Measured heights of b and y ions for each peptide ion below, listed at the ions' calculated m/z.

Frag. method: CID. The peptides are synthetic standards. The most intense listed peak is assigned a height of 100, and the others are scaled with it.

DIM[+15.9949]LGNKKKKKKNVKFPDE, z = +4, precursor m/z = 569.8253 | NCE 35
229.118 58 b2
263.087 12 y2
306.169 2 b8³⁺
318.155 2 y5²⁺
326.175 2 y8³⁺
348.867 1 b9³⁺
360.140 57 y3
367.690 3 y6²⁺
368.873 3 y9³⁺
376.154 73 b3
391.566 2 b10³⁺
394.702 2 b7²⁺
411.571 4 y10³⁺
424.711 5 y7²⁺
434.264 6 b11³⁺
454.270 29 y11³⁺
458.750 9 b8²⁺
476.962 49 b12³⁺
488.759 55 y8²⁺
489.238 30 b4
496.968 100 y12³⁺
507.209 46 y4
514.976 37 b13³⁺
522.797 31 b9²⁺
539.666 37 y13³⁺
546.259 27 b5
547.999 66 b14³⁺
552.806 53 y9²⁺
577.681 16 y14³⁺
586.845 17 b10²⁺
590.698 66 b15³⁺
616.854 36 y10²⁺
639.720 61 b16³⁺
650.892 75 b11²⁺
660.302 20 b6
672.071 78 b17³⁺
714.940 33 b12²⁺
721.089 21 y18³⁺
734.372 29 y6
744.948 36 y12²⁺
771.961 37 b13²⁺
788.397 6 b7
808.996 5 y13²⁺
821.495 23 b14²⁺
848.415 38 y7
885.543 5 b15²⁺
894.528 23 y15²⁺
916.492 9 b8
951.070 19 y16²⁺
976.510 14 y8
1007.603 2 b17²⁺
1024.588 1 y17²⁺
1044.587 2 b9
1081.130 1 y18²⁺
1104.605 4 y9
1172.682 1 b10
1232.700 1 y10
1360.795 1 y11
1428.872 1 b12

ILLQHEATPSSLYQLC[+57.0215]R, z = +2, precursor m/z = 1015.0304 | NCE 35
335.150 2 y2
340.259 1 b3
448.234 3 y3
453.756 1 b8²⁺
468.318 1 b4
502.282 1 b9²⁺
513.755 1 y8²⁺
562.282 1 y9²⁺
576.292 4 y4
589.314 1 b11²⁺
605.377 7 b5
612.806 1 y10²⁺
648.324 1 y11²⁺
727.388 1 b13²⁺
734.420 18 b6
739.356 8 y5
781.375 17 y13²⁺
791.417 1 b14²⁺
805.457 15 b7
845.404 3 y14²⁺
847.959 1 b15²⁺
852.440 4 y6
901.946 15 y15²⁺
906.504 31 b8
927.975 1 b16²⁺
939.472 6 y7
958.488 4 y16²⁺
1003.557 1 b9
1026.504 3 y8
1090.589 2 b10
1123.556 100 y9
1177.621 1 b11
1224.604 35 y10
1290.705 3 b12
1295.641 43 y11
1424.684 30 y12
1453.769 4 b13
1561.743 20 y13
1581.827 4 b14
1689.801 2 y14
1694.911 3 b15
1802.885 1 y15
1854.942 1 b16

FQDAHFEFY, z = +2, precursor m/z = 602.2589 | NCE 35
182.081 18 y1
276.134 18 b2
300.132 1 b5²⁺
329.150 52 y2
373.666 1 b6²⁺
391.161 5 b3
407.182 1 y6²⁺
438.188 10 b7²⁺
458.192 2 y3
462.198 2 b4
511.722 76 b8²⁺
528.725 3 y8²⁺
599.257 1 b5
605.261 1 y4
742.320 5 y5
746.326 11 b6
813.357 5 y6
875.368 88 b7
928.384 46 y7
1022.437 100 b8
1056.442 2 y8

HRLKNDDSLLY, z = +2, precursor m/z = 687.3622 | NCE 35
294.167 3 b2
295.165 3 y2
325.198 1 b5²⁺
382.712 1 b6²⁺
407.251 2 b3
408.249 1 y3
440.225 2 b7²⁺
483.741 2 b8²⁺
484.240 1 y8²⁺
495.281 3 y4
535.346 3 b4
540.283 29 b9²⁺
540.782 29 y9²⁺
596.825 100 b10²⁺
610.308 1 y5
618.833 1 y10²⁺
649.389 2 b5
725.335 1 y6
764.416 6 b6
839.378 1 y7
879.443 12 b7
966.475 1 b8
967.473 1 y8
1079.559 5 b9
1080.557 2 y9
1192.643 1 b10
1236.658 1 y10

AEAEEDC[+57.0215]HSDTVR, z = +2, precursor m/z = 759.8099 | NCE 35
272.124 4 b3
274.187 2 y2
357.680 1 y6²⁺
375.235 29 y3
401.167 4 b4
437.695 5 y7²⁺
471.667 1 b8²⁺
490.262 13 y4
495.209 4 y8²⁺
515.183 1 b9²⁺
530.209 3 b5
559.730 11 y9²⁺
572.696 1 b10²⁺
577.294 42 y5
624.251 18 y10²⁺
645.236 8 b6
659.770 100 y11²⁺
672.754 1 b12²⁺
714.353 37 y6
724.291 10 y12²⁺
805.267 3 b7
874.384 41 y7
942.326 19 b8
989.411 42 y8
1029.358 10 b9
1118.453 27 y9
1144.385 24 b10
1245.432 3 b11
1247.496 7 y10
1318.533 8 y11
1344.501 7 b12
1447.575 1 y12

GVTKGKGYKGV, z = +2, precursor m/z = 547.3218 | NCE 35
175.108 1 y2
258.145 4 b3
286.182 1 b6²⁺
303.203 5 y3
314.692 1 b7²⁺
386.240 3 b4
396.224 1 b8²⁺
418.753 4 y8²⁺
443.261 7 b5
460.272 100 b9²⁺
469.277 54 y9²⁺
488.782 28 b10²⁺
518.811 2 y10²⁺
523.287 14 y5
571.356 3 b6
628.378 2 b7
651.382 7 y6
708.404 46 y7
791.441 17 b8
836.499 6 y8
919.536 2 b9
937.547 12 y9

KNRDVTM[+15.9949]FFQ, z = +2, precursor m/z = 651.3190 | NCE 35
243.145 4 b2
294.145 17 y2
307.174 1 b5²⁺
399.246 7 b3
431.216 6 b7²⁺
441.213 9 y3
504.750 22 b8²⁺
514.273 18 b4
530.250 1 y8²⁺
578.284 100 b9²⁺
587.271 11 y9²⁺
588.249 8 y4
613.342 19 b5
689.296 6 y5
714.389 6 b6
788.365 5 y6
861.425 23 b7
903.392 4 y7
1008.493 24 b8
1059.493 5 y8
1155.562 31 b9
1173.536 14 y9